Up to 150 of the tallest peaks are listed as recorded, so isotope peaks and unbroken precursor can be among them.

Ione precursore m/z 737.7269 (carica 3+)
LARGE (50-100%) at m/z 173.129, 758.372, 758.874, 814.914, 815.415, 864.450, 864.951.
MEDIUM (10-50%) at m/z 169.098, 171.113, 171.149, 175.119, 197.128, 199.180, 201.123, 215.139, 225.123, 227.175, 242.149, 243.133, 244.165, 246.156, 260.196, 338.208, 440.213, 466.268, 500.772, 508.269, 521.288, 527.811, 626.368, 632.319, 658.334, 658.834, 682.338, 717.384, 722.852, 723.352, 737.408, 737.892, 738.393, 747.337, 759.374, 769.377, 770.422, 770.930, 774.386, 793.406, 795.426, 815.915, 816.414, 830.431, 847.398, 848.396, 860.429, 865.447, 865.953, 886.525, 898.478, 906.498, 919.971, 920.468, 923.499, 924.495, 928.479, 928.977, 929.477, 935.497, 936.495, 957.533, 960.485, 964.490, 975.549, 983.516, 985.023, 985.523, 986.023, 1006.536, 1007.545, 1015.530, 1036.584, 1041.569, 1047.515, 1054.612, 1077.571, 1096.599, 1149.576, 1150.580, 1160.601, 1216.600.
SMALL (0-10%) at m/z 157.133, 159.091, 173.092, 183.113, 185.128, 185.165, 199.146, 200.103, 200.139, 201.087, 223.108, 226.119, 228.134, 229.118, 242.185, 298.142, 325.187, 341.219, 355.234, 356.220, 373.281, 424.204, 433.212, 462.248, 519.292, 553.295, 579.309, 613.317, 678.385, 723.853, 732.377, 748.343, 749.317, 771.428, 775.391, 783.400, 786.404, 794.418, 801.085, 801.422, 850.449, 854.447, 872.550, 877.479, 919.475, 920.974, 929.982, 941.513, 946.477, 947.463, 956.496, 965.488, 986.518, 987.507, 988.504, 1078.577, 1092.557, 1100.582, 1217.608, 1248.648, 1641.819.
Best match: ELLQVIAEWETIPRPC(+57.02)TR, 99%
Modifications: carbamidomethylation on C16 | Elemental formula: C98H159N27O29S | Calculated mass: 2210.1518 Da | Source protein: HTH-type transcriptional regulator (FRAAL3562, Q0RJV5)
Fragment annotation: 814.91 y(13)++, 864.45 y(14)++, 815.42 y(13)++ isotope, 758.37 y(12)++, 864.95 y(14)++ isotope, 758.87 y(12)++ isotope, 865.45 y(14)++ 2nd isotope, 928.48 y(15)++, 815.92 y(13)++ 2nd isotope, 215.14 a(2)+, 243.13 b(2)+, 928.98 y(15)++ isotope, 175.12 y(1)+, 759.37 y(12)++ 2nd isotope, 658.33 y(10)++, 983.52 y(8)-NH3+, 929.48 y(15)++ 2nd isotope, 985.52 y(16)++ isotope, 722.85 y(11)++, 769.38 y(6)-NH3+, 920.47 y(15)-NH3++ isotope, 985.02 y(16)++, 919.97 y(15)-NH3++, 1041.57 y(17)++, 816.41 y(13)++ 3rd isotope, 723.35 y(11)++ isotope, 986.02 y(16)++ 2nd isotope, 658.83 y(10)++ isotope, 338.21 b(3)-H2O+, 225.12 b(2)-H2O+, 466.27 b(4)-H2O+, 500.77 y(8)++, 865.95 y(14)++ 3rd isotope, 986.52 y(16)++ 3rd isotope, 786.40 y(6)+, 159.09 Imm-W, 920.97 y(15)-NH3++ 2nd isotope, 341.22 int LQV, 355.23 int LLQ, 919.48 y(15)-H2O++, 929.98 y(15)++ 3rd isotope, 356.22 b(3)+, 723.85 y(11)++ 2nd isotope

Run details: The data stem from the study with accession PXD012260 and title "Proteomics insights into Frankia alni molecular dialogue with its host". Biological source: Frankia alni ACN14a. Recorded for this sample: strain: ACN14a. The sample was digested using trypsin. Spectra were acquired on Q Exactive.